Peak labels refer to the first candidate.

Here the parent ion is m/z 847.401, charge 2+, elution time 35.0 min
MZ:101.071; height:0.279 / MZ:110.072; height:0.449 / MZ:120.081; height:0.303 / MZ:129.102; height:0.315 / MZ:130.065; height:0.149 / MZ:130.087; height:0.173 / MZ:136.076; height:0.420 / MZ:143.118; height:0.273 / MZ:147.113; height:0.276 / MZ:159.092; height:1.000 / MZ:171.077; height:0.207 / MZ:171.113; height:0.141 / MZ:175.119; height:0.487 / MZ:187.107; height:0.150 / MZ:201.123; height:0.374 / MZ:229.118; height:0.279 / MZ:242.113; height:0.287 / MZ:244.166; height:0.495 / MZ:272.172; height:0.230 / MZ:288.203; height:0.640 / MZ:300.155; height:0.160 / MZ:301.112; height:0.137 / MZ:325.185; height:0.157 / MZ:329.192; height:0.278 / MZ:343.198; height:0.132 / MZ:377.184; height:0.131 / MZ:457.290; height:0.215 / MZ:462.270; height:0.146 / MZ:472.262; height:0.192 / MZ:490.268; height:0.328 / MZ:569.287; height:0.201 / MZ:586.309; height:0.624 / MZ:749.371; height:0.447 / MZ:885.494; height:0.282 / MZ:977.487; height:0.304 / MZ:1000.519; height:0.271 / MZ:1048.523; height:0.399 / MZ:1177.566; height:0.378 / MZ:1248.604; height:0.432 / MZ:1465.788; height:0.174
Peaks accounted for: immonium Q at 101.07 | immonium Y at 136.08 | immonium W at 159.09 | b2-18 at 171.08 | y1 at 175.12 | internal EV-28 at 201.12 | internal EV at 229.12 | b3-18 at 242.11 | internal AEV at 300.16 | y4-17 at 569.29 | y4 at 586.31 | y5 at 749.37 | y7 at 977.49 | y8 at 1048.52 | y9 at 1177.57 | y10 at 1248.60
Sequence: TSAWAEAEVYPWQR (confident, 99%)
Modifications: none | Intensity explained: 51% | Bonds covered: 7 of 13 | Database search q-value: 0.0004 | Observed mass: 1692.787 Da | Residues the ladder does not order: T1-W4, E8-V9, P11-Q13

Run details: The sample was obtained from Methylomonas sp. The study asks why a single-point mutation (L219M) in alanyl-tRNA synthetase raises lactate tolerance in the methanotroph Methylomonas sp. DH-1. Whole-cell proteomes of strains carrying wild-type AlaRS or AlaRS L219M were compared under normal growth and lactate stress. Peptides were generated by digestion with trypsin. Fragmentation: HCD; instrument: Q Exactive Plus.